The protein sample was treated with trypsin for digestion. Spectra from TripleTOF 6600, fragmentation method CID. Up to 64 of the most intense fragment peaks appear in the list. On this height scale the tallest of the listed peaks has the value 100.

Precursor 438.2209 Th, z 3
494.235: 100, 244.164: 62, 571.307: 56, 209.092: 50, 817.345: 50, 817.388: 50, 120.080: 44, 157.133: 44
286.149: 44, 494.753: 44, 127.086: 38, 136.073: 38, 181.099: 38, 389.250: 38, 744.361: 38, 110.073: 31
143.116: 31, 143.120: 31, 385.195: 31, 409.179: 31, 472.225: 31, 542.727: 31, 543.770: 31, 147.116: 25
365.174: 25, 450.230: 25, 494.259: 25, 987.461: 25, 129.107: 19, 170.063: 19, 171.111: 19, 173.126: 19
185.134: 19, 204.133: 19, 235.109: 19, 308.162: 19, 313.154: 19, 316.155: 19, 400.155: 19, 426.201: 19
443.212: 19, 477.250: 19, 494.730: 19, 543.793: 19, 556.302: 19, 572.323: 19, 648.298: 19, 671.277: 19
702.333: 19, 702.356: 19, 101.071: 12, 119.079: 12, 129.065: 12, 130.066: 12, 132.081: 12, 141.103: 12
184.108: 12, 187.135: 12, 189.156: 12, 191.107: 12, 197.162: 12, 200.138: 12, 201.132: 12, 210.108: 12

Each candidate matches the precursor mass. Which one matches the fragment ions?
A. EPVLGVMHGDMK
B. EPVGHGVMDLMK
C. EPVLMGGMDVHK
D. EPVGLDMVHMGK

Answer: D
Ion types: b and y; matched: 4 for A, 4 for B, 4 for C and 9 for D.

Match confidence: very strong
Ions assigned:
y9²⁺ 494.235
y5 571.307
b2-H2O 209.092
y7 817.345
y5²⁺ 286.149
Imm-H 110.073
y7²⁺ 409.179
y4 472.225
y10²⁺ 543.770
y1 147.116
b4-H2O 365.174
y9 987.461
y2 204.133
b3-H2O 308.162
y6 702.333